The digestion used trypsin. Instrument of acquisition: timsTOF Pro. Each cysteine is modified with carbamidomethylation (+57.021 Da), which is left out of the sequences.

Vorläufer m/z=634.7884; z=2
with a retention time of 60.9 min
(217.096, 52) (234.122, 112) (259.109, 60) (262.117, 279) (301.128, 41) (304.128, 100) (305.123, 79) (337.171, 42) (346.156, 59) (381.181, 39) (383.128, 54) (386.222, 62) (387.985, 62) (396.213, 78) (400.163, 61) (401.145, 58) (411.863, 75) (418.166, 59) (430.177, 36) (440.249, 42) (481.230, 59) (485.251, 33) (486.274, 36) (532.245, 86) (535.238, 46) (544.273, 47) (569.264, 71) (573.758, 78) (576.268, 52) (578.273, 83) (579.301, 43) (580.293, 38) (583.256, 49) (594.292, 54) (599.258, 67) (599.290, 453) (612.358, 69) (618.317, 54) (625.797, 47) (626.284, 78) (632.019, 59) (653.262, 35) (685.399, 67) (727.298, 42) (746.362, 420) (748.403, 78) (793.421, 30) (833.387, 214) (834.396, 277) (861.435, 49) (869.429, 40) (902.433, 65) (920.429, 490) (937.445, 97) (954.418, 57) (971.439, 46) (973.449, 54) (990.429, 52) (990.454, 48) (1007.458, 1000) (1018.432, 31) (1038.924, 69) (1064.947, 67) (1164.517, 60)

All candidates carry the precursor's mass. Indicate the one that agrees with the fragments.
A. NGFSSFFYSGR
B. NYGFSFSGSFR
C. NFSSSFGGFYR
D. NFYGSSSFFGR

C, sequence NFSSSFGGFYR. Count of matched b and y ions: 0 for A, 0 for B, 8 for C and 2 for D.

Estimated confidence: 99%
Peaks accounted for: 234.12 = a_2 | 262.12 = b_2 | 418.17 = b_4-H2O | 485.25 = y_3 | 569.26 = y_10-NH3^2+ | 599.29 = y_5 | 626.28 = parent-NH3^2+ | 653.26 = b_6-NH3 | 727.30 = b_7 | 746.36 = y_6 | 833.39 = y_7 | 902.43 = y_8-H2O | 920.43 = y_8 | 990.43 = y_9-NH3 | 1007.46 = y_9